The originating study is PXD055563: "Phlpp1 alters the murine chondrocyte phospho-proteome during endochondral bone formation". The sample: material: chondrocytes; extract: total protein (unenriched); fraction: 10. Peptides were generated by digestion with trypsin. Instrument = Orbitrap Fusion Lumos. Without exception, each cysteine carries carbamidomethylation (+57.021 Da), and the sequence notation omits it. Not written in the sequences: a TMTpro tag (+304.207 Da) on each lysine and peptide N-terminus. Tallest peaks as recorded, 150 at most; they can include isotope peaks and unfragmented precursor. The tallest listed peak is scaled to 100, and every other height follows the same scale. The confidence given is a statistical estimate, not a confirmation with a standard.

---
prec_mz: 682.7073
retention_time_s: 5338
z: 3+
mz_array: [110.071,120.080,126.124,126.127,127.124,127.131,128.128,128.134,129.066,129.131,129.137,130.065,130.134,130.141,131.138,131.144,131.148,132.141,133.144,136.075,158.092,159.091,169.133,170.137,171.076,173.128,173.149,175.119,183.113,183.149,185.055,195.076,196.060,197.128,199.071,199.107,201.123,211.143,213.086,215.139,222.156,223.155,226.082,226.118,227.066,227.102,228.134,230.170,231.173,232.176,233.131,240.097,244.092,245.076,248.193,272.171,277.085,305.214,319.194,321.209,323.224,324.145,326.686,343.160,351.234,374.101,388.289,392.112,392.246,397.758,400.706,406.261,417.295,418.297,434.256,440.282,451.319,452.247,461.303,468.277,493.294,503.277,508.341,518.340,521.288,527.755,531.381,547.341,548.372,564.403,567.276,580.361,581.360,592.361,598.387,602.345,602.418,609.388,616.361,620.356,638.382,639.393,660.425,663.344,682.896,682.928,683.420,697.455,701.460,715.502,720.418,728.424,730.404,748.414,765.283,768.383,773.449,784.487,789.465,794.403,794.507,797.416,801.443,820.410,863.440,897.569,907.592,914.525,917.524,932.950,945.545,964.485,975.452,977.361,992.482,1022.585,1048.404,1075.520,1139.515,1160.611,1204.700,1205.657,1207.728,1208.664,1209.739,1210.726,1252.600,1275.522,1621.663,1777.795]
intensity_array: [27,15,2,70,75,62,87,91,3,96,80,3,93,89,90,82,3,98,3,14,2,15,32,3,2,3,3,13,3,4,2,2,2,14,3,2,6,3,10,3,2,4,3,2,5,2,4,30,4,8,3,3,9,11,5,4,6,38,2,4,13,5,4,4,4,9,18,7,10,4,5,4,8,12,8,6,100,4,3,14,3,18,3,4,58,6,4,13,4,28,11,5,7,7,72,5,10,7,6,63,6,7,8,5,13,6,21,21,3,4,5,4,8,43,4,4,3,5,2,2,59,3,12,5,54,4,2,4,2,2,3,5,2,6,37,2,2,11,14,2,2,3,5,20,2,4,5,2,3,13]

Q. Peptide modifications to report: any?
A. Yes. Modification list: oxidation on M7.

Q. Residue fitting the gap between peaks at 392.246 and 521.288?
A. The residue mass of glutamate (E) is 129.043, which matches the gap of 129.042.

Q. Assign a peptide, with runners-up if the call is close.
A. SEVQDEM(ox)LPVFK
Estimated probability: 99%

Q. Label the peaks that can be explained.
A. 120.08 = F immonium, 126.12 = reporter ion, 126.13 = reporter ion, 127.12 = reporter ion, 127.13 = reporter ion, 128.13 = reporter ion, 128.13 = reporter ion, 129.13 = reporter ion, 129.14 = reporter ion, 130.13 = reporter ion, 130.14 = reporter ion, 131.14 = reporter ion, 131.14 = reporter ion, 131.15 = reporter ion, 132.14 = reporter ion, 133.14 = reporter ion, 169.13 = internal PV-CO, 170.14 = internal PV-CO iso1, 183.15 = internal LP-CO, 197.13 = internal PV, 211.14 = internal LP, 227.07 = internal DE-H2O, 228.13 = internal VQ, 244.09 = internal QD, 245.08 = internal DE, 277.09 = internal EM(ox), 305.21 = tag ion, 343.16 = internal VQD, 374.10 = internal DEM(ox)-H2O, 392.11 = internal DEM(ox), 392.25 = b1, 397.76 = y4 2+, 451.32 = y1, 493.29 = a2, 503.28 = b2-H2O, 521.29 = b2, 581.36 = y2-NH3, 592.36 = a3, 598.39 = y2, 602.35 = b3-H2O, 620.36 = b3, 697.46 = y3, 720.42 = a4, 730.40 = b4-H2O, 748.41 = b4, 794.51 = y4, 863.44 = b5, 907.59 = y5, 964.49 = a6, 975.45 = b6-NH3, 992.48 = b6, 1075.52 = b7-CH4SO, 1139.52 = b7, 1252.60 = b8